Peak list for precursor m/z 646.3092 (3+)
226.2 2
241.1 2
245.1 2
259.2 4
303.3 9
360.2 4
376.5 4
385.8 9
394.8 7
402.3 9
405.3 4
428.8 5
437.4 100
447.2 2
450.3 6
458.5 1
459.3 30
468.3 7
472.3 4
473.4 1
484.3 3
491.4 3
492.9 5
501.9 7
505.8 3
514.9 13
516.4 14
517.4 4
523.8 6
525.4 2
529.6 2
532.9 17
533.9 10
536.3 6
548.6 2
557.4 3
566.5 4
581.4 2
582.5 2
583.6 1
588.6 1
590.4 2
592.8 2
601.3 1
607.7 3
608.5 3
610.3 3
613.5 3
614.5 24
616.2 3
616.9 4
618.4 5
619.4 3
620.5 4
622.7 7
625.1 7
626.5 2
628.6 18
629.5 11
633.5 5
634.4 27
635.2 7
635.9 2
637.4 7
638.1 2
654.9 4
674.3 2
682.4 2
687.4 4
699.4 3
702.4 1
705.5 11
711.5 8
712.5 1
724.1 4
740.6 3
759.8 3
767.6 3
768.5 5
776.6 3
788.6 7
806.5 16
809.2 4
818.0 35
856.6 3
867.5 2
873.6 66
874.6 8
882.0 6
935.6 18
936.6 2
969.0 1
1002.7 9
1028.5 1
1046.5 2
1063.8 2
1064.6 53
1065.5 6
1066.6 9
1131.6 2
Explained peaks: 303.3 -> y2 +QR, 516.4 -> y4 +NV, 629.5 -> y5 +L, 776.6 -> y6 +M(+15.99), 873.6 -> y7 +P, 437.4 -> y7^2, 1002.7 -> y8 +E, 501.9 -> y8^2, 566.5 -> y9^2 +E, 616.9 -> y10^2 +T, 618.4 -> b4, 705.5 -> b5 +S, 806.5 -> b6 +T, 935.6 -> b7 +E, 468.3 -> b7^2, 1064.6 -> b8 +E, 532.9 -> b8^2, 654.9 -> b10^2 +PM(+15.99), 818.0 -> b13^2 +LNV, 882.0 -> b14^2 +Q, 687.4 -> b5-18, 459.3 -> b7-18^2, 402.3 -> b2 or y3, 874.6 -> y7 M+1, 936.6 -> b7 M+1, 1065.5 -> b8 M+1
Leading candidate: (+229.16)-N(+0.98)GDTSTEEPM(+15.99)LNVQR
Certainty: very likely
Also possible: none found
Modified residues: a TMT 6/10/11-plex tag on the N-terminus, deamidation on N1 and oxidation on M10; Elemental formula: C75[13C]4H130N21[15N]O32S; Intensity explained: 58%; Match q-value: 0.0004; From protein: Small ribosomal subunit protein mS34 (MRPS34, P82930); Position in protein: 181-195

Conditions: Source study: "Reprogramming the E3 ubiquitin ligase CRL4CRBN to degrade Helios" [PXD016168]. The sample was taken from Homo sapiens. The sample: run type: fraction series; strain: Jurkat; material: cells; health: T-cell acute lymphoblastic leukemia cell line; time: 4 hours; tmt channels: vehicle (DMSO) x3, ALV1 1 µM, ALV2 1 µM; fraction: 21. The proteins were cleaved with trypsin. These are CID spectra acquired on Orbitrap Fusion Lumos. MS2 resolution: low (0.5 m/z tolerance).